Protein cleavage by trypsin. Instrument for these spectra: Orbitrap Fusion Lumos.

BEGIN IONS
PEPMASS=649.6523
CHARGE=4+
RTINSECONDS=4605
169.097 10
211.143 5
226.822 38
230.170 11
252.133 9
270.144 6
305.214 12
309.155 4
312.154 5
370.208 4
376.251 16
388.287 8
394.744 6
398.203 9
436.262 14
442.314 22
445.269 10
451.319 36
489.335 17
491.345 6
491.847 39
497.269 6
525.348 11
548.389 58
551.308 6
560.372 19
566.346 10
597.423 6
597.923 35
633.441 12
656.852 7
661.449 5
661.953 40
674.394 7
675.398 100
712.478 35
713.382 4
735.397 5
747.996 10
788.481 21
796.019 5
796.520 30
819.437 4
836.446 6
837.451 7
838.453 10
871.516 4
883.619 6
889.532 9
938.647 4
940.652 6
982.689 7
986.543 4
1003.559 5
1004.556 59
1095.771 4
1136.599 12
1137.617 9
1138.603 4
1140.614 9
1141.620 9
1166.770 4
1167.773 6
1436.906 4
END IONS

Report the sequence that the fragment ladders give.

At charge 4+, a precursor m/z of 649.6523 gives a neutral mass of 2594.580 Da.

The y series is read from the C-terminus and starts from water plus a proton (19.018):
y1 451.319: +432.301 = K(+304.21)
y2 883.619: +432.300 = K(+304.21)
y3 982.689: +99.070 = V
y4 1095.771: +113.082 = L/I
What is left from the last y ion to MH+: 1499.82 = an unresolved gap

The b series goes from the N-terminus, and its starting value is a proton (1.007):
b1 376.251: +375.244 = A with the terminal +304.21
b2 489.335: +113.084 = L/I
b3 560.372: +71.037 = A
b4 675.398: +115.026 = D
b5 788.481: +113.083 = L/I
b6 889.532: +101.051 = T
b7 1004.556: +115.024 = D

b 1004.556 plus y 1095.771 differs from the neutral mass plus two protons by 496.27 = an unresolved gap

The steps fix [TMTpro]-ALADLTD[496.27]LVK[TMTpro]K[TMTpro], where a mass stands for residues that they leave open. L = Leu or Ile.

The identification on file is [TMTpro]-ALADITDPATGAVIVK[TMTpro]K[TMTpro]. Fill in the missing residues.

496.27 Da is PATGAV, whose residues add up to 496.265.
Peptide mass: 2594.583 Da (calculated).

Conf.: very high, 99%
Assignments: 169.097 internal PA, 252.133 internal PAT-H2O, 270.144 internal PAT, 305.214 intact tag, 376.251 b1, 398.203 internal PATGA, 442.314 y2^2, 451.319 y1, 489.335 b2, 491.847 y3^2, 497.269 internal PATGAV, 548.389 y4^2, 560.372 b3, 597.923 y5^2, 633.441 y6^2, 661.953 y7^2, 675.398 b4, 712.478 y8^2, 747.996 y9^2, 788.481 b5, 796.520 y10^2, 871.516 b6-H2O, 883.619 y2, 889.532 b6, 982.689 y3, 986.543 b7-H2O, 1004.556 b7, 1095.771 y4